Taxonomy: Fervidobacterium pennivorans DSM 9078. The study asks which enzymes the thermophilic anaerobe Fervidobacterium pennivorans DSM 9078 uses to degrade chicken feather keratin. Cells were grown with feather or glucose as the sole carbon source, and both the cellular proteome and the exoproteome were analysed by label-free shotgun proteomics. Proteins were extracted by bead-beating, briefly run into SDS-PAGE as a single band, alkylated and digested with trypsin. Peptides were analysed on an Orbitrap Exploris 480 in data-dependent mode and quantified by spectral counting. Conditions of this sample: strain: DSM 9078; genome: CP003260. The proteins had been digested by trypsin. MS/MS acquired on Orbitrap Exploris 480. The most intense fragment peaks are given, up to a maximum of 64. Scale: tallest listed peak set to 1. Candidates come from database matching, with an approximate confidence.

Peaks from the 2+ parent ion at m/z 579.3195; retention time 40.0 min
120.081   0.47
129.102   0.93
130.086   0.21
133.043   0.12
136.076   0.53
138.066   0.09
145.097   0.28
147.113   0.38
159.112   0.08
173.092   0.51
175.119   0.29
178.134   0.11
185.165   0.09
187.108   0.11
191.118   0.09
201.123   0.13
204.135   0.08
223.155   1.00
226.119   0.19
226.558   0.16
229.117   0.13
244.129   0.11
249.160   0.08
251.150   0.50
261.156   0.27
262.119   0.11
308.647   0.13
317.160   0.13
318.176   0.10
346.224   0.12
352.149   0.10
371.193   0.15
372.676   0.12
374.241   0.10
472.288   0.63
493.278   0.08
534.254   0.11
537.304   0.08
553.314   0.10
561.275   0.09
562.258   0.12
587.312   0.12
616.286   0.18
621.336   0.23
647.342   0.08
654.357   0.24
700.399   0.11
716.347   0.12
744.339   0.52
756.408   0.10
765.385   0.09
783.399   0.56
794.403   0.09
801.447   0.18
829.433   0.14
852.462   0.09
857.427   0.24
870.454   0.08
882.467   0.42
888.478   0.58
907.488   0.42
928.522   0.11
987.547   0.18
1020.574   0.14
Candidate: HILEQYLNK - 0.75 or HLLEQYLNK - 0.25
Neutral mass: 1156.624 Da
Interpreted peaks under the best match:
| m/z | ion |
|---|---|
| 223.155 | a2 |
| 129.102 | y1-H2O |
| 136.076 | immonium Y |
| 251.150 | b2 |
| 907.488 | y7 |
| 147.113 | y1 |
| 261.156 | y2 |
| 621.336 | b5 |
| 130.086 | y1-NH3 |
| 371.193 | int LEQ |
| 1020.574 | y8 |
| 346.224 | b3-H2O |
| 244.129 | y2-NH3 |
| 534.254 | int LEQY |
| 374.241 | y3 |
| 794.403 | y6 |
| 493.278 | b4 |
| 537.304 | y4 |
Another precursor seems to contribute: VRDMNQLVETYSKR, 3+, precursor 580.30. Ions: y1 175.119, y4 553.314, b5 616.286, y5 654.357, y6 783.399, b7 857.427, y7 882.467